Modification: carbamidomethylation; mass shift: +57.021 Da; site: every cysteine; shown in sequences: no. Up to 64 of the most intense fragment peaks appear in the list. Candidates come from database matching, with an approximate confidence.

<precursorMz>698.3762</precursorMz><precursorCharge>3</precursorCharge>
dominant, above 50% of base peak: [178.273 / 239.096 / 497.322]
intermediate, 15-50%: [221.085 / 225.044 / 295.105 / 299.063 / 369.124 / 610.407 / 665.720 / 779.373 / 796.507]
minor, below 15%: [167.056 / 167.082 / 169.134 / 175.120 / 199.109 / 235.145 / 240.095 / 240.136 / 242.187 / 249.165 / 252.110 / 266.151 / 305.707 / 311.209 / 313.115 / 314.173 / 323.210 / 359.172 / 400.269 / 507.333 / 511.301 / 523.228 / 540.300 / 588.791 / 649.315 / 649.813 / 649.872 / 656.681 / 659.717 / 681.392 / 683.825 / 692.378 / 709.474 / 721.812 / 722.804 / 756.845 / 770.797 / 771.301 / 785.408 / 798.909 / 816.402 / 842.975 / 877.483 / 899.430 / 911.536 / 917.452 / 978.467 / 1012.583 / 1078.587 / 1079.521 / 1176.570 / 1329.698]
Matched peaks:
- y1 +R, 175.120
- y3 +PK, 400.269
- y4 +P, 497.322
- y4^2+, 249.165
- y5 +L, 610.407
- y5^2+, 305.707
- y6 +V, 709.474
- y7 +S, 796.507
- y8 +D, 911.536
- y9 +T, 1012.583
- y15^2+, 842.975
- b2 +KI, 242.187
- b11^2+, 649.315
- b14^2+ +SVL, 798.909
- y16-H3PO4^2+, 877.483
- b3-H3PO4, 311.209
- b5-H3PO4, 507.333
- b12-H2O^2+, 683.825
- prec-H3PO4^3+, 665.720
- prec-H2O^3+, 692.378
- int(PPK), 323.210
- b11^2+ isotope, 649.813
Top candidate: KIS[Phospho]PVKFSNTDSVLPPKR (0.98)
Molecular formula: C91H154N25O29P
Theoretical neutral mass: 2092.1082 Da
Intensity explained: 38%
Measured neutral mass: 2092.107 Da
Stretches of unproven order: K1-I2, P4-N9, P16-K17

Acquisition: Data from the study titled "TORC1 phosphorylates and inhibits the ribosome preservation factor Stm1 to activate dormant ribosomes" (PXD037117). Species in the dataset: Saccharomyces cerevisiae and Homo sapiens. Experimental condition: extract: phosphopeptides (Fe(III)-IMAC enrichment). MS instrument: Orbitrap Fusion Lumos.